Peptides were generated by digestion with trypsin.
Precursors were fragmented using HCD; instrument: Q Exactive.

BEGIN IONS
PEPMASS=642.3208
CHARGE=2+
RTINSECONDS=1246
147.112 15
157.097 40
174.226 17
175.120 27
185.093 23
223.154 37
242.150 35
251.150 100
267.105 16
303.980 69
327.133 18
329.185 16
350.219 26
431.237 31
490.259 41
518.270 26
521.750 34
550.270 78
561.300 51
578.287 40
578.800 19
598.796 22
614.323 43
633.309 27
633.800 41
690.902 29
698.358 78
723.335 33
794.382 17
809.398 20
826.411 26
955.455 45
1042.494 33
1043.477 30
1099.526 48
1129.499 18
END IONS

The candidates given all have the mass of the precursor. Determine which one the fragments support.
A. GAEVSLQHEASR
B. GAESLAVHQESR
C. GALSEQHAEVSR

The answer is GALSEQHAEVSR, option C. Ion matches (b and y): 2 for A, 3 for B and 13 for C.

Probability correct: 99%
Peak labels:
175.120,y1
242.150,b3
329.185,b4
490.259,y4
521.750,y9 2+
561.300,y5
578.287,y10 2+
633.309,prec-H2O 2+
633.800,prec-NH3 2+
698.358,y6
723.335,b7
794.382,b8
809.398,y7-NH3
826.411,y7
955.455,y8
1042.494,y9